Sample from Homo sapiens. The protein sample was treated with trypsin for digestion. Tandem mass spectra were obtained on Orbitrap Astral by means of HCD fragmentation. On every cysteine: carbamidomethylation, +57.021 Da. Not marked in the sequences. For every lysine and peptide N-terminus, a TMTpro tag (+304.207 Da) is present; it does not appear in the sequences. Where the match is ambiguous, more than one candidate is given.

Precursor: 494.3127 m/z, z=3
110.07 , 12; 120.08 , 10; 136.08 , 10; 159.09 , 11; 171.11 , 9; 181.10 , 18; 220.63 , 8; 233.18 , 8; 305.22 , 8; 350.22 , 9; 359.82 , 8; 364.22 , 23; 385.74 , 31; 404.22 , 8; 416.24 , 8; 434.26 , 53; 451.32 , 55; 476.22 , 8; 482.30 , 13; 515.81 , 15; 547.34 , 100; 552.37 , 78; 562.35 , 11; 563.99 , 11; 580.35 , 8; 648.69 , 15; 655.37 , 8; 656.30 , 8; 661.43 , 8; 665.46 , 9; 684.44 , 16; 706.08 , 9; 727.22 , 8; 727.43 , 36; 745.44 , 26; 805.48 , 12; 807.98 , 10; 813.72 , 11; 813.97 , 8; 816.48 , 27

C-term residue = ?
K = lysine.

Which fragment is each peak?
451.32: y1
552.37: y2
434.26: b1
547.34: b2
745.44: b4
816.48: b5
727.43: b4-H2O

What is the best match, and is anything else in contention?
ELPTALTK, very high

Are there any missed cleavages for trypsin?
Zero missed sites.

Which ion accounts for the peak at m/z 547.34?
Ion: b2. m/z: 547.34. Corresponds to the first 2 residues (EL), charge 1+.

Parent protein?
Reticulon-4 (RTN4, Q9NQC3), residues 345 to 352.